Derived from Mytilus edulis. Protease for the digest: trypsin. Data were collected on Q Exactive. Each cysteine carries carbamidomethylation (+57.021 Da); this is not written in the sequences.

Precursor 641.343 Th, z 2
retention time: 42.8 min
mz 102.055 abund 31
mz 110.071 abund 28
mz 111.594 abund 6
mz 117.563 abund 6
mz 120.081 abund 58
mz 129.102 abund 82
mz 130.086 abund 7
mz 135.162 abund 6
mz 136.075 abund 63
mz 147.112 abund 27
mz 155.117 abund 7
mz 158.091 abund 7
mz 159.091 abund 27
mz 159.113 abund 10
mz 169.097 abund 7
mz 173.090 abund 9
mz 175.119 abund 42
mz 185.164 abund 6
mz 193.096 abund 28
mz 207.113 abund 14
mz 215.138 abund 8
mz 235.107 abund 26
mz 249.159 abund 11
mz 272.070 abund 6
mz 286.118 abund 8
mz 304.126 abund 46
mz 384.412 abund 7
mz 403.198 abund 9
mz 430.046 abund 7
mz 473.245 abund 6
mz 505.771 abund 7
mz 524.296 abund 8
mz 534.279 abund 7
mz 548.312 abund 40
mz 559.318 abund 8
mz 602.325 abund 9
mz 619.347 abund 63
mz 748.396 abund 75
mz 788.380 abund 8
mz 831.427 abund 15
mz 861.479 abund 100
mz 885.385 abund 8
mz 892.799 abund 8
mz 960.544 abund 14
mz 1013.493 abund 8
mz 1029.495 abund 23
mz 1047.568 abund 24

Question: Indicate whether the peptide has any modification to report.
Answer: Nope.

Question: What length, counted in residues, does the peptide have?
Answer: The peptide is 12 residues long.

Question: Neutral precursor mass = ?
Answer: Taking the proton mass 1.00728 off the m/z and then multiplying by 2 gives 1280.671 Da.

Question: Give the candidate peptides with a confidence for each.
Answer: FSSVLEAGTSKR
Probability correct: 99%
Alternatives: none found

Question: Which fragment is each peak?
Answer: imm(E) (102.055), imm(F) (120.081), y1-17 (158.091), y1 (175.119), a2 (207.113), b2 (235.107), b3-18 (304.126), b4-18 (403.198), y10(2+) (524.296), y5 (548.312), y6-17 (602.325), y6 (619.347), y7 (748.396), y8 (861.479), y9 (960.544), y10 (1047.568)

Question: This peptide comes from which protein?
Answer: Medium-chain acyl-CoA ligase ACSF2, mitochondrial (MEDL_16277, A0A8S3R3R6), residues 880 to 891; the same sequence is also encoded elsewhere (other genes: 1).

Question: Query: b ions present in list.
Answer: b2.

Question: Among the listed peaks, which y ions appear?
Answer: y1, y5, y6, y7, y8, y9 and y10.